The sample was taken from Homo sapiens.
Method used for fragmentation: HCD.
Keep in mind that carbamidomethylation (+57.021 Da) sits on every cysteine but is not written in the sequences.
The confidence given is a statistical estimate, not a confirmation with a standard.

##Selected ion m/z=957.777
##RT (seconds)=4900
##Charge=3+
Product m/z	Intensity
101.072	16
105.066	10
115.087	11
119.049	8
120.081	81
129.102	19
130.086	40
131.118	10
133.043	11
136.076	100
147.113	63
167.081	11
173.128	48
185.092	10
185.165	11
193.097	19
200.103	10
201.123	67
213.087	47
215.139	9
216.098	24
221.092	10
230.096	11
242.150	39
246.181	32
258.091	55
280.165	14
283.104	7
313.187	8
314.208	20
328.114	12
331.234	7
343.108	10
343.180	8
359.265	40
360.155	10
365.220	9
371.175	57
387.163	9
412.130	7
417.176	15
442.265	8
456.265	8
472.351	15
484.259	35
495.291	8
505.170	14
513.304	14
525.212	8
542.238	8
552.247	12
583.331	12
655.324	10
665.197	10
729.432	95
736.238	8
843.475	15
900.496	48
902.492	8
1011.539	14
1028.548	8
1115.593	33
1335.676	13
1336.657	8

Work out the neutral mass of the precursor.
First m/z − 1.00728, then × 3: 2870.309 Da.

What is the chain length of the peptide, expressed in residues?
Residues: 26.

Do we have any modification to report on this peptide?
None to report.

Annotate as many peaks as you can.
147.113  y1
246.181  y2
359.265  y3
472.351  y4
729.432  y6
365.220  y6²⁺
843.475  y7
900.496  y8
1028.548  y9
1115.593  y10
1335.676  y12
201.123  b2
314.208  b3
442.265  b4
513.304  b5
129.102  y1-H2O
130.086  y1-NH3
495.291  b5-H2O
655.324  b6-H2O
173.128  a2
185.092  internal DP-CO
193.097  internal GY-CO
200.103  internal QA
213.087  internal DP
216.098  internal SQ
221.092  internal GY
230.096  internal PC-CO
242.150  internal LQ
258.091  internal PC
313.187  internal LQA
328.114  internal DPD
360.155  internal PDF
371.175  internal PCI
387.163  internal SQGN
417.176  internal PDFG
484.259  internal PCIL
583.331  internal PCILV
101.072  Q immonium
120.081  F immonium
133.043  C(cam) immonium
136.076  Y immonium

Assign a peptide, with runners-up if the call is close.
SLLQACSGMNDPDFGYSQGNPCILVK 0.99

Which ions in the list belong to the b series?
b2, b3, b4 and b5.